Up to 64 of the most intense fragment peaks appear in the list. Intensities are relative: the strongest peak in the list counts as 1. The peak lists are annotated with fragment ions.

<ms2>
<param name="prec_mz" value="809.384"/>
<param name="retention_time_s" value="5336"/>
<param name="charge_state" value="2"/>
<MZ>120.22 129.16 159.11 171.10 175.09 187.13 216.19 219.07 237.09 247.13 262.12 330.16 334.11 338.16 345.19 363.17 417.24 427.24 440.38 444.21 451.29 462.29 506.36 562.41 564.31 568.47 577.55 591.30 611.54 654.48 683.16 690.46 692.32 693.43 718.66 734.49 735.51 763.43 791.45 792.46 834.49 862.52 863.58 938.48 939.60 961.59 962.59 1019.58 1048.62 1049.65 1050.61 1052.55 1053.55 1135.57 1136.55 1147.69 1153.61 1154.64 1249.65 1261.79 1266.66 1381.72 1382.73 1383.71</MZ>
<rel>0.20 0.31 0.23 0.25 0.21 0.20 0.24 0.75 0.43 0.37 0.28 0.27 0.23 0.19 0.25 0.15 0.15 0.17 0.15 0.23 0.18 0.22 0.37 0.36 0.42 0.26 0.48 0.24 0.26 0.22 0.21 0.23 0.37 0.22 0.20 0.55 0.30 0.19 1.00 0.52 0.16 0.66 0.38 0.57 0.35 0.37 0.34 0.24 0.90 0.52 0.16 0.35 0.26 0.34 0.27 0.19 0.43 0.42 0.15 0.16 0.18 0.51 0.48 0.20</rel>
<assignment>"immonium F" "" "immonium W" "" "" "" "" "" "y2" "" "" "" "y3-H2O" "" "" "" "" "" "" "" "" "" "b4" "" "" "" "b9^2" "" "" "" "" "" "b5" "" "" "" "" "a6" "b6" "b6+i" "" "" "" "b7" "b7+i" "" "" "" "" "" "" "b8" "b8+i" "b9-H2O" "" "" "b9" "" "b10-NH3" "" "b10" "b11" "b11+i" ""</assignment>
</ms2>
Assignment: KFTEWVFNTIDMS
Match confidence: almost certain
Molecular formula: C75H108N16O22S
Monoisotopic mass: 1616.7545 Da
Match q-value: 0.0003
Protein match: Signal-induced proliferation-associated 1-like protein 1 (Sipa1l1, Q8C0T5)
Organism: Mus musculus

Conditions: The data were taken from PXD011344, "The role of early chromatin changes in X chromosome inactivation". The sample was prepared from Mus musculus. Sample conditions: strain: TX1072 female embryonic stem cell line or derived clone; material: embryonic stem cell nuclear extract; extract: anti-FLAG immunoprecipitation, on-bead digest. Proteolysis: trypsin. Fragment spectra were generated by HCD and measured on Orbitrap Fusion. Fragment m/z values are accurate only to about 0.5.